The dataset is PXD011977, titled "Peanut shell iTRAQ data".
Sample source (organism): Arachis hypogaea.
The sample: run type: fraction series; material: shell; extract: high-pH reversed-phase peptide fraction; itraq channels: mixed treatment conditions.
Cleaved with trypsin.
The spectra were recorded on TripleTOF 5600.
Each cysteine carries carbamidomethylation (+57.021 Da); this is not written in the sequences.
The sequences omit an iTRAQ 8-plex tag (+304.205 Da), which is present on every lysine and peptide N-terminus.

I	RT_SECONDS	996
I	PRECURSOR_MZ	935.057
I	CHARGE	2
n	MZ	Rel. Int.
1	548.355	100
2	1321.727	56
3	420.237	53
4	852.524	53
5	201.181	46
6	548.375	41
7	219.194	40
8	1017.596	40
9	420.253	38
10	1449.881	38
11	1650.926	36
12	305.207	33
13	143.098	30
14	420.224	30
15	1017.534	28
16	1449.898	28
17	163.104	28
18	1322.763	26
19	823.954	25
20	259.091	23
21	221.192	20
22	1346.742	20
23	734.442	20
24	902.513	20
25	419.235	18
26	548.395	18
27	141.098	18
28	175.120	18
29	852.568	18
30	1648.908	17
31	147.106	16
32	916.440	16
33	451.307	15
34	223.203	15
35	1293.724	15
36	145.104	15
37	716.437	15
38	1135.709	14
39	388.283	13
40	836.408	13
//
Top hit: DKPWWPK
Est. probability: 90%
Alternatives: none
Modified residues: only the fixed ones; Chemical formula: C69[13C]21H137N20[15N]3O19; Backbone bonds with an ion: 5 of 6; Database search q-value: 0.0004
Peak identities:
m/z 420.24: b1
m/z 451.31: y1
m/z 548.38: y2
m/z 716.44: y3-H2O
m/z 734.44: y3
m/z 852.52: b2
m/z 902.51: y4-H2O
m/z 1017.60: y5
m/z 1321.73: b5
m/z 1449.88: y6